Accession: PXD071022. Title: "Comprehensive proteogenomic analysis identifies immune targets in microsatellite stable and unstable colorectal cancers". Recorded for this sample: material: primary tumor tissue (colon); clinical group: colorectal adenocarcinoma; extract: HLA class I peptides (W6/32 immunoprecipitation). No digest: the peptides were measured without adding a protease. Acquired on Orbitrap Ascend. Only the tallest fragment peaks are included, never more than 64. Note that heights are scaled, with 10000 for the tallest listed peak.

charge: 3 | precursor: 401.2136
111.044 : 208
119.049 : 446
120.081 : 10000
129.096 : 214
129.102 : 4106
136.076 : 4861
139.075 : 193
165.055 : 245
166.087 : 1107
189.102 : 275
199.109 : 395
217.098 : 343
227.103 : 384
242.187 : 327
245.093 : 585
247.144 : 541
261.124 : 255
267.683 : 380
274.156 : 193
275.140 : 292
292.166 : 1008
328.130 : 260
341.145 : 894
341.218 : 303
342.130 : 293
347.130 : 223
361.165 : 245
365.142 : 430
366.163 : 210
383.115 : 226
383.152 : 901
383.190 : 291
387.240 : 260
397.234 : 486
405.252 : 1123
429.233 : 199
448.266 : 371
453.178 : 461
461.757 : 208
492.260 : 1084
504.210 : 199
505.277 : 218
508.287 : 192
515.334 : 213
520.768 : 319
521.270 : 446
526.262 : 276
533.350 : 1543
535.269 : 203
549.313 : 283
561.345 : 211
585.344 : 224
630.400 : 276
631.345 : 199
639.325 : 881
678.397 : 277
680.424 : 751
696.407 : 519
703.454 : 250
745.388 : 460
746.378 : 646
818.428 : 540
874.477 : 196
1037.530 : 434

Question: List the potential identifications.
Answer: YKIKYPENF
Match probability: 98%

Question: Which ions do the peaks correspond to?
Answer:
mz,ion
166.087,y1
292.166,b2
405.252,b3
533.350,b4
696.407,b5
397.234,b6^2+
461.757,b7^2+
274.156,b2-H2O
275.140,b2-NH3
387.240,b3-H2O
515.334,b4-H2O
678.397,b5-H2O
199.109,internal-PE-CO
227.103,internal-PE
242.187,internal-KI
261.124,internal-YP
341.145,internal-PEN
504.210,internal-YPEN
120.081,imm(F)
136.076,imm(Y)

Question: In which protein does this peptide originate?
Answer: Serine/threonine-protein phosphatase PP1-alpha catalytic subunit (PPP1CA, P62136), residues 110 to 118 (not unique: other genes encoding it, 2).